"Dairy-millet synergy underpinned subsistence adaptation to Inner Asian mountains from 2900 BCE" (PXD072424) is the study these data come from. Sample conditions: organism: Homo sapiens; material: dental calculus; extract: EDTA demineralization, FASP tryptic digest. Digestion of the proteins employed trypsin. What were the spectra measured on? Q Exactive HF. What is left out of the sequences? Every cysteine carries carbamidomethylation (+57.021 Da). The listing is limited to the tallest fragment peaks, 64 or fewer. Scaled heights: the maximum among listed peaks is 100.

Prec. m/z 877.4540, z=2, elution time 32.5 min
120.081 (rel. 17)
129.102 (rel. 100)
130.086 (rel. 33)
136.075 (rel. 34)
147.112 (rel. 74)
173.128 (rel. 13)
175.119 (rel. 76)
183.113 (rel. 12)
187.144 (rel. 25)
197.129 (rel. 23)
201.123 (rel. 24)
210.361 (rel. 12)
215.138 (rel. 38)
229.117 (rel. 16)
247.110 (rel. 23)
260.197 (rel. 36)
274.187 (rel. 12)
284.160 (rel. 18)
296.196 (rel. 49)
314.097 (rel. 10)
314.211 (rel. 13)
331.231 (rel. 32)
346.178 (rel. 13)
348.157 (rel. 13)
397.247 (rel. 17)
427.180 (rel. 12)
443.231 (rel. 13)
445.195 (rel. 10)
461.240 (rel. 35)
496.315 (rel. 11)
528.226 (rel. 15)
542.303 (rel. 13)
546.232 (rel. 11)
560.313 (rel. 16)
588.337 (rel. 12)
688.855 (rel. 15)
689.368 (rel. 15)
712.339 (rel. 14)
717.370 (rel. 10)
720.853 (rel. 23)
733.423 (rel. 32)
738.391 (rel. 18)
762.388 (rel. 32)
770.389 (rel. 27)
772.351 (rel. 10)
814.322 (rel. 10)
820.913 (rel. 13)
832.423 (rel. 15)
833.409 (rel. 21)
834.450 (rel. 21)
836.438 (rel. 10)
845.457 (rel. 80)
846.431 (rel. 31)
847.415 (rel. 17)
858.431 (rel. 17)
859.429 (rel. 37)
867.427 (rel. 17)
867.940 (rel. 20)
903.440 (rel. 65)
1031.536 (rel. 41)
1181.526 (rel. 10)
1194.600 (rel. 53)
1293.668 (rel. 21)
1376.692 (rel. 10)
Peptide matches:
- LTVM[Oxidation]VYKGEQ[Deamidated]QEAIK, strong, 95%
PTMs: oxidation on M4 and deamidation on Q10
Elemental formula: C77H128N18O26S
Monoisotopic mass: 1752.8968 Da
Precursor error: -1.9 ppm
Bonds covered: 13 of 14
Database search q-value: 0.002
Neutral mass: 1752.893 Da
Annotation:
129.102 y1-H2O
130.086 y1-NH3
136.075 Imm-Y
147.112 y1
173.128 internal TV-CO
183.113 internal TV-H2O
187.144 a2
197.129 b2-H2O
201.123 internal TV
215.138 b2
247.110 internal VM[Oxidation]
260.197 y2
296.196 b3-H2O
314.211 b3
331.231 y3
346.178 internal VM[Oxidation]V
348.157 internal TVM[Oxidation]
397.247 b4-CH4SO
443.231 b4-H2O
461.240 b4
496.315 b5-CH4SO
542.303 b5-H2O
560.313 b5
588.337 y5
688.855 y12-CH4SO++
712.339 b12++
717.370 y6
720.853 y12++
738.391 y13-CH4SO++
770.389 y13++
820.913 y14++
834.450 b7-NH3
845.457 p-CH4SO++
846.431 y7
903.440 y8
1031.536 y9
1194.600 y10
1293.668 y11